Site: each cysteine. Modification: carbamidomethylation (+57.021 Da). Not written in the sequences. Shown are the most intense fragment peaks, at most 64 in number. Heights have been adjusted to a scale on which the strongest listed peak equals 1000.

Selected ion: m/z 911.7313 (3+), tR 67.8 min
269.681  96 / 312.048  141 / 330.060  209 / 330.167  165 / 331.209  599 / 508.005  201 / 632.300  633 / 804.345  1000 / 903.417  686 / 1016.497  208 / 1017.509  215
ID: SNASSEVEFYEACGWLVGDEGDGVR (60%); else none of these (40%)
Peak identities: b8 = 804.345, y9 = 903.417, y6 = 632.300, y3 = 331.209, y10+i = 1017.509, y10 = 1016.497

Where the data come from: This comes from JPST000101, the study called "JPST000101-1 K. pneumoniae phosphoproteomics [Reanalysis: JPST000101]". In terms of species, the sample is from Klebsiella pneumoniae. Recorded for this sample: extract: phosphopeptide enrichment. Proteins were proteolysed with trypsin. The instrument was TripleTOF 5600.